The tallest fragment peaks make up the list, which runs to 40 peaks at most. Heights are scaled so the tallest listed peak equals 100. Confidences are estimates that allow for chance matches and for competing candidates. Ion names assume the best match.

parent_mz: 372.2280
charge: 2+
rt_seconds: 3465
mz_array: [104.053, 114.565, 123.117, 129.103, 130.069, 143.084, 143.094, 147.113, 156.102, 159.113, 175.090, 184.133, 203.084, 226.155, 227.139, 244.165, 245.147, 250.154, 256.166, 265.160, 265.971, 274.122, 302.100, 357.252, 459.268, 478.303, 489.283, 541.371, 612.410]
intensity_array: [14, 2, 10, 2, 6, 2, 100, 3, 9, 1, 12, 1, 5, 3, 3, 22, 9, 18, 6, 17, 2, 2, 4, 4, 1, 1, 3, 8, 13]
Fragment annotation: 147.113 y1; 244.165 y2; 357.252 y3; 541.371 y5; 612.410 y6; 203.084 b2; 274.122 b3; 129.103 y1-H2O; 226.155 y2-H2O; 227.139 y2-NH3; 175.090 a2; 256.166 int. AAL; 104.053 imm. M
Candidates, best first: {"MAALLPK": "99%"}
Theoretical neutral mass: 742.4411 Da
Error: +0.4 ppm
Matched intensity: 34%
Cleavages seen: 6 of 6
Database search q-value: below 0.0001
Measured neutral mass: 742.441 Da
Residues the ladder does not order: none

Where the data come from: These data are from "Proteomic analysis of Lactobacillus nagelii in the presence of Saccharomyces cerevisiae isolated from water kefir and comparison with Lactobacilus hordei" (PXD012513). Recorded for this sample: organism: Liquorilactobacillus hordei; strain: TMW 1.1822; material: whole culture cells; treatment: none (single culture); time: 10 hour; medium: water kefir medium. The sample was digested using trypsin. Note that the data were acquired on Q Exactive HF with HCD fragmentation.